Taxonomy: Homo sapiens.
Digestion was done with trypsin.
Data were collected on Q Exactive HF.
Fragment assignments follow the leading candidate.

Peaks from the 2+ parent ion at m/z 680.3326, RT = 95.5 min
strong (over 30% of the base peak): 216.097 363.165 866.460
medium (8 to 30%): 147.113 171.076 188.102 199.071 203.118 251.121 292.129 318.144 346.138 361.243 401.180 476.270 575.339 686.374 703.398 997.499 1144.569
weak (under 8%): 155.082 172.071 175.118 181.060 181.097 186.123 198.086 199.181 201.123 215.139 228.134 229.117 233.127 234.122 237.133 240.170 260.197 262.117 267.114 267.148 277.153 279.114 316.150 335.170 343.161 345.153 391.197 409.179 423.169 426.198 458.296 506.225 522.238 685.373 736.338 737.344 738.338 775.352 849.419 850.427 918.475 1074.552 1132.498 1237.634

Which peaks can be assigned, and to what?
y1 = 147.113, y2 = 260.197, y3 = 361.243, y4 = 476.270, y5 = 575.339, y6 = 703.398, y7 = 866.460, y8 = 997.499, y9 = 1144.569, b2 = 216.097, b3 = 363.165, y6-NH3 = 686.374, b2-H2O = 198.086, b2-NH3 = 199.071, b3-H2O = 345.153, b3-NH3 = 346.138, a2 = 188.102, a3 = 335.170, int TL = 215.139, int QV = 228.134, int NF-CO = 234.122, int FM-CO = 251.121, int NF = 262.117, int FM = 279.114, int YQ = 292.129, int VDT = 316.150, int QVD = 343.161, int YQV = 391.197, int MYQ = 423.169, int YQVD = 506.225, int MYQV = 522.238

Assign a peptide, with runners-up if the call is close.
TNFMYQVDTLK (prob. 99%)

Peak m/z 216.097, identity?
m/z 216.097 is labelled b2, which refers to the first 2 residues (TN), charge 1+.

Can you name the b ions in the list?
b2 and b3.

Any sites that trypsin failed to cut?
Count: 0.